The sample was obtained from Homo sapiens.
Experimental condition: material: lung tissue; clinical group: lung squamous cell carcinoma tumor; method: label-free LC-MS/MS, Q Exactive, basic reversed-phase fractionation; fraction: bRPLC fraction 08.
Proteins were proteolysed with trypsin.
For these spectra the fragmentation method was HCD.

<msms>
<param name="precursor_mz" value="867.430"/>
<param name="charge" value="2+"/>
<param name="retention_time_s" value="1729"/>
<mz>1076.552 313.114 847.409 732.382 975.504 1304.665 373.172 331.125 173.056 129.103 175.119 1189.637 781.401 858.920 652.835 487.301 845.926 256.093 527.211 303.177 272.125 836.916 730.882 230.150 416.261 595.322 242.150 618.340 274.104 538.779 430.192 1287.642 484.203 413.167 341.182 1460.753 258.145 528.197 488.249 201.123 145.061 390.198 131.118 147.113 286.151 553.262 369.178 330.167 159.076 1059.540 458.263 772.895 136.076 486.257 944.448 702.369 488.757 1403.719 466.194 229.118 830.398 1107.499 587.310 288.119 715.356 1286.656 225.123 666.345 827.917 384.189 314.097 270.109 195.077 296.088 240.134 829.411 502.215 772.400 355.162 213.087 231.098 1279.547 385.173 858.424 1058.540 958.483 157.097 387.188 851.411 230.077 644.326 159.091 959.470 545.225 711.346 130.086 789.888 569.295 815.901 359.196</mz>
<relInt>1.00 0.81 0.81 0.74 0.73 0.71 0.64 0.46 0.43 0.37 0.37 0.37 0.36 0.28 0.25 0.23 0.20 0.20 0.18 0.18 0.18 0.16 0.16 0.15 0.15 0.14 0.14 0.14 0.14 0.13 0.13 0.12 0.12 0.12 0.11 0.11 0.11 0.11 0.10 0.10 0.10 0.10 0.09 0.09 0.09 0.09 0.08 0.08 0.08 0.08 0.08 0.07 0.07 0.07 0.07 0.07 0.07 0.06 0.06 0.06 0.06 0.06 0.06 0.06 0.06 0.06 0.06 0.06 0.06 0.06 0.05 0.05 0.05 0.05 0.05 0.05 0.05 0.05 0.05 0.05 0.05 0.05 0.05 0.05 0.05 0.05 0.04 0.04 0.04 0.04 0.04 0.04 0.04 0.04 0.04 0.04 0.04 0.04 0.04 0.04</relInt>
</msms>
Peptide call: (carb)-ETGVDLTKDNMALQR
Estimated confidence: high, 99%
Modified residues: carbamylation on the N-terminus
Formula: C70H120N22O27S
Calculated mass: 1732.8414 Da
Protein: Stress-70 protein, mitochondrial (HSPA9, P38646)
Taxon: Homo sapiens
Measured neutral mass: 1732.845 Da
Order not shown by the fragments: none
Peak assignments: 129.103 GV-CO internal; 145.061 a1+; 157.097 GV internal; 159.076 TG internal; 173.056 b1+; 175.119 y1+; 201.123 DL-CO internal; 229.118 DL internal; 230.077 DN internal; 230.150 TK internal; 240.134 TGV-H2O internal; 242.150 LQ internal; 256.093 b2-H2O+; 258.145 TGV internal; 272.125 GVD internal; 274.104 b2+; 286.151 y2-NH3+; 303.177 y2+; 313.114 b3-H2O+; 330.167 DLT internal; 331.125 b3+; 373.172 TGVD internal; 416.261 y3+; 430.192 b4+; 458.263 DLTK internal; 487.301 y4+; 527.211 b5-H2O+; 538.779 y9++; 545.225 b5+; 595.322 y10++; 618.340 y5+; 644.326 y11-NH3++; 652.835 y11++; 702.369 y12++; 715.356 y6-NH3+; 730.882 y13++; 732.382 y6+; 772.400 y14-H2O++; 772.895 y14-NH3++; 781.401 y14++; 847.409 y7+; 858.424 prec-H2O++; 858.920 prec-NH3++; 958.483 y8-NH3+; 975.504 y8+; 1058.540 y9-H2O+; 1076.552 y9+; 1189.637 y10+; 1286.656 y11-H2O+; 1287.642 y11-NH3+; 1304.665 y11+; 1460.753 y13+